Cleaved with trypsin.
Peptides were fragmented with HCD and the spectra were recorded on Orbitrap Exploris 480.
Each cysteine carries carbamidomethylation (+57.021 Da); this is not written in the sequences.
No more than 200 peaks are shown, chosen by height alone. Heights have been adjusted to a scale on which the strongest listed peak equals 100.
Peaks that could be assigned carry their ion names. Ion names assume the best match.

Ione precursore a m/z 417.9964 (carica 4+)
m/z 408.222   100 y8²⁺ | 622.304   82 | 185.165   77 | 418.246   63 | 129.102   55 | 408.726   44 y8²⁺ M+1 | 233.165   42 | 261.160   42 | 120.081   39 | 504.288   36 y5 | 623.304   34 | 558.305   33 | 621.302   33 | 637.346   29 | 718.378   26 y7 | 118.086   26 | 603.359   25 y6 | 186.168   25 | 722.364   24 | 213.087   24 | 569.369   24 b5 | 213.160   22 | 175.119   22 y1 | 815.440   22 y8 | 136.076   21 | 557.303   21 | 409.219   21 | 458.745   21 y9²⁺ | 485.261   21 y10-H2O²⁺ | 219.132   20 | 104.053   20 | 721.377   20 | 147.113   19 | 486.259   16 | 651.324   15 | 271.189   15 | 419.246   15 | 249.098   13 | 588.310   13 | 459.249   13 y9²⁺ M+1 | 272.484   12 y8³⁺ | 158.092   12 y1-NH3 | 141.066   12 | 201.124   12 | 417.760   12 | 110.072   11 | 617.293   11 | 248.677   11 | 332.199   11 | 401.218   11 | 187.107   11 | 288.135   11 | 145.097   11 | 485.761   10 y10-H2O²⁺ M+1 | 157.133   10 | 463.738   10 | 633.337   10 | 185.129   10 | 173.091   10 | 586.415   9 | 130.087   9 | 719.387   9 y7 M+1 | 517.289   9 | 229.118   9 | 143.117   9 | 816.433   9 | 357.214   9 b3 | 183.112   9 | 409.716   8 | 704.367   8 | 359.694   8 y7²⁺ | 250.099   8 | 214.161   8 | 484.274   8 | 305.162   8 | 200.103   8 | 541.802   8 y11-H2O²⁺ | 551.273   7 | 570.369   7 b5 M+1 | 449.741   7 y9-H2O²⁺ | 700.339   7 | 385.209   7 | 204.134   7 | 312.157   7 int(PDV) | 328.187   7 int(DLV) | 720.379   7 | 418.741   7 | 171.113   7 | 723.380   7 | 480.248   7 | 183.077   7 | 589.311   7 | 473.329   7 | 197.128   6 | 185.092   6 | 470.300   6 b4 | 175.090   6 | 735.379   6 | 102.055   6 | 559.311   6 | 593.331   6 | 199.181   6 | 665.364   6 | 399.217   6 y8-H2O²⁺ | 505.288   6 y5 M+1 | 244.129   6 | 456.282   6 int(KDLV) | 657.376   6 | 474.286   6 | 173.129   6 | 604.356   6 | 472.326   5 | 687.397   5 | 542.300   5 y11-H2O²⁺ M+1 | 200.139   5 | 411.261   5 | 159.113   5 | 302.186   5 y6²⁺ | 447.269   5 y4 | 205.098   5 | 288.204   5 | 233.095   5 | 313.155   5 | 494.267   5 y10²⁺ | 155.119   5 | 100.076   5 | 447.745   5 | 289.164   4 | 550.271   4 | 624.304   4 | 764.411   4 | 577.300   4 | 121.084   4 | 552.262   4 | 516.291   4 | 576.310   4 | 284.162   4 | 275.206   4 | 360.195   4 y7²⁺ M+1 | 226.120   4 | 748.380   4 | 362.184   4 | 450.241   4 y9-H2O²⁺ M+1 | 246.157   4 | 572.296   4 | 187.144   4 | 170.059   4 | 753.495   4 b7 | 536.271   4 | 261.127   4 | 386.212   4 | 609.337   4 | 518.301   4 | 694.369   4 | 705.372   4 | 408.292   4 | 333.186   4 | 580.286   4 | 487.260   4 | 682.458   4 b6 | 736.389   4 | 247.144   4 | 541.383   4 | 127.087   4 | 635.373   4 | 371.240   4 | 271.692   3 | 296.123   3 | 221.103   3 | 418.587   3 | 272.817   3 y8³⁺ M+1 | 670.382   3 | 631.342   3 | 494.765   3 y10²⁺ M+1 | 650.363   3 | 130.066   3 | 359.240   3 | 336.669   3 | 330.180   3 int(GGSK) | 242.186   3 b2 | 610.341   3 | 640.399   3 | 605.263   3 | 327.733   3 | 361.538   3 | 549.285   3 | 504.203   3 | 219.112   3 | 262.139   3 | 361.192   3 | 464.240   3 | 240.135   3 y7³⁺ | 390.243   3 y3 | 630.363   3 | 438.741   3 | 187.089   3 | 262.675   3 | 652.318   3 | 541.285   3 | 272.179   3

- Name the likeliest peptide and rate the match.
  LKDLVIATPDVGGSKR, near certain, 99%

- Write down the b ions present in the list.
  b2, b3, b4, b5, b6 and b7.

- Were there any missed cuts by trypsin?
  2, after K2 and K15.

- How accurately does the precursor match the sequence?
  Calculated m/z: 417.9965; error: -0.3 ppm.